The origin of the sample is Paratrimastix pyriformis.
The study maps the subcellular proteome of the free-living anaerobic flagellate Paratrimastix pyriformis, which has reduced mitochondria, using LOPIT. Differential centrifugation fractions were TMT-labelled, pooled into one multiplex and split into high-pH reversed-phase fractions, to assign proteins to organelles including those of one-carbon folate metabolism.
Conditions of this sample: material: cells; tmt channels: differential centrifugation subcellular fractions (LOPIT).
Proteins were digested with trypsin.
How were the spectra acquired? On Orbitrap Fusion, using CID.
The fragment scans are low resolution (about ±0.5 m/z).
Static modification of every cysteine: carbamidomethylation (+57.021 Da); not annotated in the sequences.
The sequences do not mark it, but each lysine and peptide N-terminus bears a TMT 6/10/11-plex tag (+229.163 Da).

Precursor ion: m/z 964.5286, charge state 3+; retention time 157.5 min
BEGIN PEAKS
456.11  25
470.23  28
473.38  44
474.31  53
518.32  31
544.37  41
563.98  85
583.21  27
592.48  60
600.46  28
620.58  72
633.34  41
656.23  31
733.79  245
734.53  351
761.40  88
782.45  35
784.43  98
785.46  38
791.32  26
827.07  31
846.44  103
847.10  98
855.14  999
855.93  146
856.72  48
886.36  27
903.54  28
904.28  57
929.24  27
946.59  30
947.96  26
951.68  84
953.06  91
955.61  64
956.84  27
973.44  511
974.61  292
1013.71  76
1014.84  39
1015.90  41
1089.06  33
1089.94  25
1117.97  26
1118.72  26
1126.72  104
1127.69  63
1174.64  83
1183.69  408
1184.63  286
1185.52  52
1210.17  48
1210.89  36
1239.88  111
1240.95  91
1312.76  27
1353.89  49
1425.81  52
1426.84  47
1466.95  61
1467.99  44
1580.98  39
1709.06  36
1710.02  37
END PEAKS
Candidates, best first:
* QIEAITQILNLNQPIPDQDELTR - 99%
PTMs: only the fixed ones; Chemical formula: C123[13C]4H212N33[15N]O42; Monoisotopic mass: 2890.5603 Da; Precursor mass error: +1.3 ppm; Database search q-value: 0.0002; Protein: Sec1-like protein (PAPYR_4710, A0ABQ8UJK4); Residues: 484-506; Precursor neutral mass: 2890.564 Da
Peak labels:
518.32	y4
633.34	y5
761.40	y6
973.44	y8
1183.69	y10
592.48	y10^2+
1425.81	y12
827.07	y14^2+
600.46	b3
784.43	b5
1013.71	b7
1126.72	b8
563.98	b8^2+
1239.88	b9
1353.89	b10
1466.95	b11
733.79	b11^2+
1580.98	b12
1709.06	b13
855.14	b13^2+
903.54	b14^2+
846.44	b13-H2O^2+ or b13-NH3^2+
785.46	b5 M+1
974.61	y8 M+1
1014.84	b7 M+1
1127.69	b8 M+1
1184.63	y10 M+1
1240.95	b9 M+1
1426.84	y12 M+1
1467.99	b11 M+1
1710.02	b13 M+1